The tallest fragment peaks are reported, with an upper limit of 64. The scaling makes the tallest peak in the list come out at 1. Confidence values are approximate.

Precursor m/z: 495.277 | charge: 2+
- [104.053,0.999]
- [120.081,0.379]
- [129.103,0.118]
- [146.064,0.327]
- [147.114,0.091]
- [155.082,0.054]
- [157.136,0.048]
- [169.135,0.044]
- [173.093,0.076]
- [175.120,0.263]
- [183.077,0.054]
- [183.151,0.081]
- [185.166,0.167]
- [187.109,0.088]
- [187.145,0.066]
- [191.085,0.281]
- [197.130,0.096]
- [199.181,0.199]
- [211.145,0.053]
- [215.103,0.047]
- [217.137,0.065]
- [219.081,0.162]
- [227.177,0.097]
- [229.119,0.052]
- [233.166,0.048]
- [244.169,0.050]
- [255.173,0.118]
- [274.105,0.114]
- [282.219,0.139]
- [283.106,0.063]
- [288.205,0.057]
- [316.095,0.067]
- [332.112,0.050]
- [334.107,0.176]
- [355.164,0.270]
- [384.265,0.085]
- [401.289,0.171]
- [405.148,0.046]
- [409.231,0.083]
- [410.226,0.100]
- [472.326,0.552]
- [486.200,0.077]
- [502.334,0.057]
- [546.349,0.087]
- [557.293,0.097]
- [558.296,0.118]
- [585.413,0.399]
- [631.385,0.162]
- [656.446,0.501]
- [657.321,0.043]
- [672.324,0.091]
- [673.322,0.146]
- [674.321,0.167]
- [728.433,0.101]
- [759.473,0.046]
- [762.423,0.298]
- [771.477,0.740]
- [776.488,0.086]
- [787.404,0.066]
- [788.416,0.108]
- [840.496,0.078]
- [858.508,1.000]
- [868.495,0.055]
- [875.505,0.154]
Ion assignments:
mz,ion
175.120,y1 +R
288.205,y2 +L
401.289,y3 +L
472.326,y4 +A
585.413,y5 +L
656.446,y6 +A
771.477,y7 +D
858.508,y8 +S
219.081,b2 +MS
334.107,b3 +D
405.148,b4 +A
384.265,y3-NH3
840.496,y8-H2O
316.095,b3-H2O
191.085,a2
199.181,LL-CO internal
227.177,LL internal
274.105,SDA internal
104.053,M immonium
Candidate peptides:
1. MSDALALLR, probability 99%
Modifications: none
Calculated monoisotopic mass: 988.5376 Da
Explained intensity: 56%
Bond coverage: 8 of 8
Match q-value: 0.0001
Neutral mass: 988.539 Da
Order not fixed by the main ion series: none

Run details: The material is from Saccharomyces cerevisiae. Sample conditions: material: mitochondria; method: Orbitrap Exploris 480, DDA positive mode. Protease used: trypsin.